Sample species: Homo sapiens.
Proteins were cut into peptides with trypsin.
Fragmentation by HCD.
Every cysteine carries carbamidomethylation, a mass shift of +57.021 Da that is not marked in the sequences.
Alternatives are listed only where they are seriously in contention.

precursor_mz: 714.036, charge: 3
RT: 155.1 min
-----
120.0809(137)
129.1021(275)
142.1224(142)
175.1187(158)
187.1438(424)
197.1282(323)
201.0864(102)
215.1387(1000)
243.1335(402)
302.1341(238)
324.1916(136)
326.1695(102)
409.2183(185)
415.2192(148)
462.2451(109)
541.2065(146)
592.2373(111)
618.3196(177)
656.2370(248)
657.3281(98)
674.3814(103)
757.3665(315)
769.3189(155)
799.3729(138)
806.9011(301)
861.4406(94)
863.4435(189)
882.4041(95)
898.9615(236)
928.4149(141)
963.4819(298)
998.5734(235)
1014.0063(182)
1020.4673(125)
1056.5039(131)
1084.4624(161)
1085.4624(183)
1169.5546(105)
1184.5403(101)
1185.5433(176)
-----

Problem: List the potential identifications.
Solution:
1. LTEALVAEKEKEFQDYAR | confident, 99%

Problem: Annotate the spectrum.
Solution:
  120.0809 imm F
  175.1187 y1
  187.1438 a2
  197.1282 b2-H2O
  201.0864 int(EA)
  215.1387 b2
  302.1341 int(TEA)
  326.1695 b3-H2O
  409.2183 y3
  415.2192 b4
  657.3281 y10++
  757.3665 y12++
  799.3729 y6
  806.9011 y13++
  863.4435 y14++
  898.9615 y15++
  928.4149 y7
  963.4819 y16++
  1014.0063 y17++
  1056.5039 y8
  1185.5433 y9

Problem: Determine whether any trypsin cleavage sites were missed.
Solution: 2 found, after K9 and K11.

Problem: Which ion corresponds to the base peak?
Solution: m/z 215.1387: b2, the first 2 residues (LT), charge 1+.